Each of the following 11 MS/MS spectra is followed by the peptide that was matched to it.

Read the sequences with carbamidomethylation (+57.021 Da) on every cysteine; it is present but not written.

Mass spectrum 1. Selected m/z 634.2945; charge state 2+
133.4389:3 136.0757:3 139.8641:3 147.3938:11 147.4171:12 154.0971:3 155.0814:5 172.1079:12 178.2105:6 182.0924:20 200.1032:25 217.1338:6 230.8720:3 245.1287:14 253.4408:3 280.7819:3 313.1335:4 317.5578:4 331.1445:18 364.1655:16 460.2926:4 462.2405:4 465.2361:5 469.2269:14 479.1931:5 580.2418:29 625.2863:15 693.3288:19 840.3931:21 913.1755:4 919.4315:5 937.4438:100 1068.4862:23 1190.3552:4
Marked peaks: 364.1655 y3, 479.1931 y4, 580.2418 y5, 693.3288 y6, 840.3931 y7, 937.4438 y8, 469.2269 y8 2+, 1068.4862 y9, 200.1032 b2, 331.1445 b3, 919.4315 y8-H2O, 182.0924 b2-H2O, 313.1335 b3-H2O, 172.1079 a2, 625.2863 prec-H2O 2+, 217.1338 int(PF-CO), 245.1287 int(PF)
Potential peptides: {"QAMPFITDGCK": "99%"}

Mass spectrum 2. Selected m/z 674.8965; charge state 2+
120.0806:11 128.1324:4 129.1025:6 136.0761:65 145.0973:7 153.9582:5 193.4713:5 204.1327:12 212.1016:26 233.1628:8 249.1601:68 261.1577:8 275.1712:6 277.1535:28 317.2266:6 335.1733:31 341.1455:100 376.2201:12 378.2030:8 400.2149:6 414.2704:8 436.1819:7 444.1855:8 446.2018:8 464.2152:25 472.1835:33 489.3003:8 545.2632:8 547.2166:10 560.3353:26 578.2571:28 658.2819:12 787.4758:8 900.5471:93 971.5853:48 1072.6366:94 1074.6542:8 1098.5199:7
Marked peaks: 275.1712 y3, 376.2201 y4, 489.3003 y5, 560.3353 y6, 900.5471 y10, 971.5853 y11, 1072.6366 y12, 277.1535 b2, 378.2030 b3, 129.1025 y1-H2O, 545.2632 b6-H2O, 249.1601 a2, 136.0761 imm(Y)
Potential peptides: {"YLTAGGLLALTGAK": "99%"}

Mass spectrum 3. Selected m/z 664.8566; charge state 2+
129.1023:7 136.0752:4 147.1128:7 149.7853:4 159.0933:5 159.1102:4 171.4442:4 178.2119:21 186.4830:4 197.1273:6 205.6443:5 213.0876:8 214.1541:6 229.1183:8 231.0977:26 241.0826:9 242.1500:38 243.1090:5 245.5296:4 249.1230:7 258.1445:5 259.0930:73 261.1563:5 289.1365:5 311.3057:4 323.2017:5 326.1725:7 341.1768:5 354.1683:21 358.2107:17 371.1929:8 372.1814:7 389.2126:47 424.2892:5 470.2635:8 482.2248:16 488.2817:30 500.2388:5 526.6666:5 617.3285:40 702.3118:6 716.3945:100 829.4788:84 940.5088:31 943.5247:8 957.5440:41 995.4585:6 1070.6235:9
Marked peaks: 147.1128 y1, 389.2126 y3, 488.2817 y4, 617.3285 y5, 716.3945 y6, 829.4788 y7, 957.5440 y8, 1070.6235 y9, 259.0930 b2, 372.1814 b3, 500.2388 b4, 940.5088 b8, 129.1023 y1-H2O, 258.1445 y2-NH3, 470.2635 y8-H2O 2+, 241.0826 b2-H2O, 354.1683 b3-H2O, 482.2248 b4-H2O, 231.0977 a2, 214.1541 int(IQ-CO), 229.1183 int(VE), 242.1500 int(IQ), 243.1090 int(NQ), 371.1929 int(EIQ)
Potential peptides: {"EEIQIVEVNQK": "99%"}

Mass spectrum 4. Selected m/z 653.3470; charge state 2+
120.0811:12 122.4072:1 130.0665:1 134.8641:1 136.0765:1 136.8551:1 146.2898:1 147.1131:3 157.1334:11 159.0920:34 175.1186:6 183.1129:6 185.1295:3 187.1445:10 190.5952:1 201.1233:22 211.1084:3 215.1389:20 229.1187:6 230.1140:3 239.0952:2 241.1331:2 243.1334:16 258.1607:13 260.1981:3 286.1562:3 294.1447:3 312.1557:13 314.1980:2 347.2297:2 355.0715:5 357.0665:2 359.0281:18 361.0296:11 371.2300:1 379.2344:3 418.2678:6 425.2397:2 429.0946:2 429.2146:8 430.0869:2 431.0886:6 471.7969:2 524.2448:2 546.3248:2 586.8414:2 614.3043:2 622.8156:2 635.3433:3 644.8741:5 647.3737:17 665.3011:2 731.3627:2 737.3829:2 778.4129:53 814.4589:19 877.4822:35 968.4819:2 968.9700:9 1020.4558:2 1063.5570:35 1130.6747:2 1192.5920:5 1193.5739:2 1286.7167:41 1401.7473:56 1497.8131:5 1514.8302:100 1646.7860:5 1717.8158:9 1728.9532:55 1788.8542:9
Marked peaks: 147.1131 y1, 260.1981 y2, 347.2297 y3, 418.2678 y4, 546.3248 y5, 647.3737 y6, 778.4129 y7, 877.4822 y8, 1063.5570 y9, 243.1334 b2, 429.2146 b3, 215.1389 a2, 159.0920 imm(W)
Potential peptides: {"LEWVMTQASLK": "99%"}

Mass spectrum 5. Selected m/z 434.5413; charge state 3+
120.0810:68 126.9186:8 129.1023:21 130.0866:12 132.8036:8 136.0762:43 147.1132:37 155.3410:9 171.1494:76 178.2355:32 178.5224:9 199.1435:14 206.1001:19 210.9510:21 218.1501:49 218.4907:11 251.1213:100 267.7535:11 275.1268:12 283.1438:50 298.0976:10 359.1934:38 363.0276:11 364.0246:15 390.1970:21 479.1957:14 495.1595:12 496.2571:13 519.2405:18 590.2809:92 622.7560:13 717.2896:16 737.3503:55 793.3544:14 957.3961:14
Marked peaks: 147.1132 y1, 359.1934 y3, 496.2571 y4, 793.3544 y6, 199.1435 b2, 129.1023 y1-H2O, 130.0866 y1-NH3, 171.1494 a2, 120.0810 imm(F), 136.0762 imm(Y)
Potential peptides: {"VVFYCHHPDK": "99%"}

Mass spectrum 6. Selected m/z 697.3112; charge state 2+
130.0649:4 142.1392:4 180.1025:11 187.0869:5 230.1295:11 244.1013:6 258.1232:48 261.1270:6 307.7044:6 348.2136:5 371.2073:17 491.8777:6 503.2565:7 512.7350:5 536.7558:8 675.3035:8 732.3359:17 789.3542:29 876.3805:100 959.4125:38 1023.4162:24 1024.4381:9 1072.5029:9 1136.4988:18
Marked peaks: 503.2565 y4, 675.3035 y6, 789.3542 y8, 876.3805 y9, 1023.4162 y10, 1136.4988 y11, 258.1232 b2, 371.2073 b3, 959.4125 y10-CH4SO, 1072.5029 y11-CH4SO, 230.1295 a2, 261.1270 int(LM[Oxidation])
Potential peptides: {"AWLM[Oxidation]SGGGDEQAR": "99%"}

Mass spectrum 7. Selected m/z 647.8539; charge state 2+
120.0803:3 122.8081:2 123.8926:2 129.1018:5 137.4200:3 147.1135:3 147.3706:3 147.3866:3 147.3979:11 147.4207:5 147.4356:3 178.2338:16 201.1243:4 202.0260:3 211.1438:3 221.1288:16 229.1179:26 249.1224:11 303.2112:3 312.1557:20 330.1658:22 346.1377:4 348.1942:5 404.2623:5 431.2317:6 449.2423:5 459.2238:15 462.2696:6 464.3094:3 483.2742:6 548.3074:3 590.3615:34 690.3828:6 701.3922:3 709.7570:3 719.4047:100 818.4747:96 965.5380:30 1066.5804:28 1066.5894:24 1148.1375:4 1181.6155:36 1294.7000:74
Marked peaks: 147.1135 y1, 303.2112 y2, 404.2623 y3, 590.3615 y5, 719.4047 y6, 818.4747 y7, 965.5380 y8, 483.2742 y8 2+, 1066.5894 y9, 1181.6155 y10, 229.1179 b2, 330.1658 b3, 129.1018 y1-H2O, 701.3922 y6-H2O, 312.1557 b3-H2O, 459.2238 b4-H2O, 201.1243 a2, 1294.7000 prec, 221.1288 int(TF-CO), 249.1224 int(TF), 348.1942 int(TFV), 120.0803 imm(F)
Potential peptides: {"LDTFVESVTRK": "99%"}

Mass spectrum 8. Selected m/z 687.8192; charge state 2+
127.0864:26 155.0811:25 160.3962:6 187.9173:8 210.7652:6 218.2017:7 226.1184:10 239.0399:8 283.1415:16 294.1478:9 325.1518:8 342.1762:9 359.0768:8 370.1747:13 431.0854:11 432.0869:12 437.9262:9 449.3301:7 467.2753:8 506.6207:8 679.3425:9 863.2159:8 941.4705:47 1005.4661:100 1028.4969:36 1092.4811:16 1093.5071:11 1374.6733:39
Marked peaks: 294.1478 y2, 679.3425 y6, 1005.4661 y9, 155.0811 b2, 283.1415 b3, 370.1747 b4, 941.4705 y9-CH4SO, 1028.4969 y10-CH4SO, 127.0864 a2, 342.1762 a4, 226.1184 int(PQ)
Potential peptides: {"GPQSPNDGTNLM[Oxidation]K": "90%"}

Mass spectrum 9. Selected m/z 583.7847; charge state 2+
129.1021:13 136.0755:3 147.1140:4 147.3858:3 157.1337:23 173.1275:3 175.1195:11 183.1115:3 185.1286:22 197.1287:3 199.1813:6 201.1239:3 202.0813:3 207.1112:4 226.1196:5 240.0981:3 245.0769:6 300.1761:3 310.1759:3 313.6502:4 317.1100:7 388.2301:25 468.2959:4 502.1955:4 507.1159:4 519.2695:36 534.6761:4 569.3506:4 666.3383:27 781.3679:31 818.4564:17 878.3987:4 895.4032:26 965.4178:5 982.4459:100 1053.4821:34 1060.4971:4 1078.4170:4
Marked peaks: 175.1195 y1, 388.2301 y4, 519.2695 y5, 666.3383 y6, 781.3679 y7, 895.4032 y8, 982.4459 y9, 1053.4821 y10, 185.1286 b2, 965.4178 y9-NH3, 157.1337 a2, 202.0813 int(SN), 317.1100 int(SND)
Potential peptides: {"LASNDFMGGVR": "99%"}

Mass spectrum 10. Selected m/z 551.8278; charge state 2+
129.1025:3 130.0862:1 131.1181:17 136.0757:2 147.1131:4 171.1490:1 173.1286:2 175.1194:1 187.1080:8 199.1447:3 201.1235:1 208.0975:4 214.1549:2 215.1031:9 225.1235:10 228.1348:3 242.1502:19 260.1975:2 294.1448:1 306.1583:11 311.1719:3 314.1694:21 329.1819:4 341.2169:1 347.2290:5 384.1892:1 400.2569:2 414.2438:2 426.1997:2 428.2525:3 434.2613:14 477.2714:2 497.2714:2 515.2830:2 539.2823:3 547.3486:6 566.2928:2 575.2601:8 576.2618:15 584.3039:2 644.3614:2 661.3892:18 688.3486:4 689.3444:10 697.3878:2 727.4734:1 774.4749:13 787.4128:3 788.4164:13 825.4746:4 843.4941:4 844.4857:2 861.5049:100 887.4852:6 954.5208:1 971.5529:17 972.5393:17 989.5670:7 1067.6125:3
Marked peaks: 147.1131 y1, 260.1975 y2, 347.2290 y3, 434.2613 y4, 547.3486 y5, 661.3892 y6, 774.4749 y7, 861.5049 y8, 989.5670 y9, 242.1502 b2, 329.1819 b3, 129.1025 y1-H2O, 130.0862 y1-NH3, 644.3614 y6-NH3, 843.4941 y8-H2O, 844.4857 y8-NH3, 971.5529 y9-H2O, 972.5393 y9-NH3, 225.1235 b2-NH3, 311.1719 b3-H2O, 539.2823 b5-NH3, 214.1549 a2, 173.1286 int(SI-CO), 201.1235 int(SI), 228.1348 int(IN), 341.2169 int(INI), 428.2525 int(SINI)
Potential peptides: {"LQSINISSLK": "99%"}

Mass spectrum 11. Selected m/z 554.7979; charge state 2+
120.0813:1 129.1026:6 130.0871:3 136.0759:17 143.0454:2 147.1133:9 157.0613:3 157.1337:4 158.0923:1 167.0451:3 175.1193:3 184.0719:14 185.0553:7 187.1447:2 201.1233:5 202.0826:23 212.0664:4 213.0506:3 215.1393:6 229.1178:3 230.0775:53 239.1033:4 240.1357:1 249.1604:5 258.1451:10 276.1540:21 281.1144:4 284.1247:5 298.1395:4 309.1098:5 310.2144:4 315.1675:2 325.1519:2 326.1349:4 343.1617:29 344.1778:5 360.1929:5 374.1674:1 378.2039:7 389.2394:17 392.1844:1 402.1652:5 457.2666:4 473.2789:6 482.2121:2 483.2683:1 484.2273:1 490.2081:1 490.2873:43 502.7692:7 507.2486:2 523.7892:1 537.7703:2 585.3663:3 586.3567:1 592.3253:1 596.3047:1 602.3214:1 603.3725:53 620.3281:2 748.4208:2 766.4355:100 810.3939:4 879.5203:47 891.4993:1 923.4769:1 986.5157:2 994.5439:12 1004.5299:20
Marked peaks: 147.1133 y1, 276.1540 y2, 389.2394 y3, 490.2873 y4, 603.3725 y5, 766.4355 y6, 879.5203 y7, 994.5439 y8, 230.0775 b2, 343.1617 b3, 129.1026 y1-H2O, 130.0871 y1-NH3, 258.1451 y2-H2O, 585.3663 y5-H2O, 748.4208 y6-H2O, 212.0664 b2-H2O, 213.0506 b2-NH3, 325.1519 b3-H2O, 326.1349 b3-NH3, 202.0826 a2, 315.1675 a3, 187.1447 int(LT-CO), 201.1233 int(DL-CO), 215.1393 int(LT), 229.1178 int(DL), 360.1929 int(YLT-H2O), 378.2039 int(YLT), 392.1844 int(DLY), 457.2666 int(LTLE), 136.0759 imm(Y)
Potential peptides: {"NDLYLTLEK": "99%"}

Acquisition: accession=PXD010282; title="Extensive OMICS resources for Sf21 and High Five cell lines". The study's record names Spodoptera frugiperda and Trichoplusia ni. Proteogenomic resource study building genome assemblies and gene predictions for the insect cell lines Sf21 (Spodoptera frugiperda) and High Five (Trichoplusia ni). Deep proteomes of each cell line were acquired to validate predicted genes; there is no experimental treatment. The proteins were cleaved with trypsin. Where isotope peaks gave a fragment's charge, it was converted to its singly charged m/z.